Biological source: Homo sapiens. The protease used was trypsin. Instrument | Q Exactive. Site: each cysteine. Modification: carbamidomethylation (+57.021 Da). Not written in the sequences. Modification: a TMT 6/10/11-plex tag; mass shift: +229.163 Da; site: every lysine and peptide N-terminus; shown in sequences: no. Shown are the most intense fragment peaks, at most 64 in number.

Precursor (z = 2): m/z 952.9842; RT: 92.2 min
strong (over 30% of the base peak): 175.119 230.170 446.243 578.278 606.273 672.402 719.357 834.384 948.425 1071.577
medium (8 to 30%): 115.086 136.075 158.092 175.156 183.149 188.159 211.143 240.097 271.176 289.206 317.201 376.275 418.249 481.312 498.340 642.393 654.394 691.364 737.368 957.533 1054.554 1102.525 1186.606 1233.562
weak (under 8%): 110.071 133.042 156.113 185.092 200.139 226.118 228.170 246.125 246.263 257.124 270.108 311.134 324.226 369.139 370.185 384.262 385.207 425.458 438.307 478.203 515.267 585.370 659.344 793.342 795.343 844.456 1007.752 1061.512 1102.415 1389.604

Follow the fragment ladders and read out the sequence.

Precursor neutral mass is 1903.954 Da (m/z 952.9842, charge state 2+).

y ladder as read from the C-terminus, with water plus a proton (19.018) as the base:
y1 175.119: +156.101 = R
y 498.340: +323.221 = a gap that this step does not resolve
y 585.370: +87.030 = S
y 672.402: +87.032 = S
y 844.456: +172.054 = a gap that fits D + G (order open)
y 957.533: +113.077 = L/I
y 1071.577: +114.044 = N
y 1186.606: +115.029 = a mass that would fit D
Last y -> MH+ (whole peptide): 718.36 = a gap that this step does not resolve

b ions in order from the N-terminus, measured from a proton (1.007):
b1 317.201: +316.194 = S with the terminal +229.16
b2 446.243: +129.042 = E
b3 606.273: +160.030 = C(+57.02)
b4 719.357: +113.084 = L/I
b5 834.384: +115.027 = a mass that would fit D
b6 948.425: +114.041 = N
b7 1061.512: +113.087 = L/I
b9 1233.562: +172.050 = a gap that fits D + G (order open)

What the steps support is SECL[115.027]NL[172.050]SS[323.221]R; they leave the rest open. I and L are not distinguished.

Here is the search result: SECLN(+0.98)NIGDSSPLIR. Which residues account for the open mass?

115.027: N(+0.98), 115.027 by calculation
172.050: GD, 172.048 by calculation
323.221: PLI, 323.221 by calculation
Calculated mass 1903.951 Da; observed 1903.954 Da.

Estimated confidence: near certain
Assignments: Imm-C(cam) = 133.042, y1-NH3 = 158.092, y1 = 175.119, internal PL-CO = 183.149, internal SP = 185.092, internal PL = 211.143, cleaved tag = 230.170, y2-NH3 = 271.176, a1 = 289.206, b1 = 317.201, internal PLI = 324.226, y3-NH3 = 384.262, internal SSPL = 385.207, a2 = 418.249, b2 = 446.243, y4-NH3 = 481.312, y4 = 498.340, a3 = 578.278, y5 = 585.370, b3 = 606.273, y6-H2O = 654.394, y6 = 672.402, a4 = 691.364, b4 = 719.357, b5 = 834.384, y8 = 844.456, b6 = 948.425, y9 = 957.533, y10-NH3 = 1054.554, b7 = 1061.512, y10 = 1071.577, y11 = 1186.606, b9 = 1233.562, b11-H2O = 1389.604